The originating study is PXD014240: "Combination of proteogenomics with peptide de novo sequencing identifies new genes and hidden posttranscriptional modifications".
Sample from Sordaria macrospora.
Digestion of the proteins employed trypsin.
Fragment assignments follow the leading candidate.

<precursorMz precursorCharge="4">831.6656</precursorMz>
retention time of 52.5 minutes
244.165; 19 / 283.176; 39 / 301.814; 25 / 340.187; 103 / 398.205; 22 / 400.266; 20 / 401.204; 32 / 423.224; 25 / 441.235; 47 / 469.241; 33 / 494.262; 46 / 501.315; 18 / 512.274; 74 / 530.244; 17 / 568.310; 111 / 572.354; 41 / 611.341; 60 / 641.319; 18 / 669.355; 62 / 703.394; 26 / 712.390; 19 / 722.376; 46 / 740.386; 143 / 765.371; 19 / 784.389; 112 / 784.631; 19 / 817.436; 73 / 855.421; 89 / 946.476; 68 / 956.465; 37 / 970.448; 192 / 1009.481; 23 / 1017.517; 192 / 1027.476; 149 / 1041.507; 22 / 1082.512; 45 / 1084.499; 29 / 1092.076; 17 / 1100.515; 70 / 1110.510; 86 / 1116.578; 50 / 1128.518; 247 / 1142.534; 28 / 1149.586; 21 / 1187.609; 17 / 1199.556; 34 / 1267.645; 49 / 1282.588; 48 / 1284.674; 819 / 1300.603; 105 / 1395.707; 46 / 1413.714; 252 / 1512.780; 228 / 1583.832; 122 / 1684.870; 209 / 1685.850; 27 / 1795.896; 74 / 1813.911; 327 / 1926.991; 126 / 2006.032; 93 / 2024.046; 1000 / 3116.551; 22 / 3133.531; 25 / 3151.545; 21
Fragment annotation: [(244.165, "y2 +PK"), (400.266, "y3 +R"), (501.315, "y4 +T"), (572.354, "y5 +A"), (703.394, "y6 +M"), (817.436, "y7 +N"), (946.476, "y8 +E"), (1017.517, "y9 +A"), (1116.578, "y10 +V"), (1187.609, "y11 +A"), (1284.674, "y12 +P"), (1413.714, "y13 +E"), (1512.780, "y14 +V"), (1583.832, "y15 +A"), (1684.870, "y16 +T"), (1813.911, "y17 +E"), (1926.991, "y18 +I"), (2024.046, "y19 +P"), (3151.545, "y31"), (641.319, "b7"), (740.386, "b8 +V"), (956.465, "b10 +TD"), (1142.534, "b12 +AD"), (1199.556, "b13 +G"), (1300.603, "b14 +T"), (1267.645, "y12-NH3"), (1395.707, "y13-H2O"), (1795.896, "y17-H2O"), (2006.032, "y19-H2O"), (3133.531, "y31-H2O"), (722.376, "b8-H2O"), (1009.481, "b11-H2O"), (1282.588, "b14-H2O"), (283.176, "internal-PGK"), (340.187, "internal-PIE"), (398.205, "internal-PGKD"), (401.204, "internal-ETAV"), (441.235, "internal-TPIE"), (469.241, "internal-PGKDA"), (512.274, "internal-PIETA"), (568.310, "internal-PGKDAV"), (611.341, "internal-PIETAV")]
Candidate: TAPGKDAVTDADGTPIETAVEPAVAENMATRPK
Confidence: 98%
Other contenders: n/a
Mods: none
Theoretical neutral mass: 3322.6351 Da
Error: -0.5 ppm
Explained intensity: 78%
Backbone bonds with an ion: 24 of 32
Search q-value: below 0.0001
Measured neutral mass: 3322.633 Da
Residues whose order the peaks leave open: T1-A2, P3-A7, T9-D10, A11-D12, P32-K33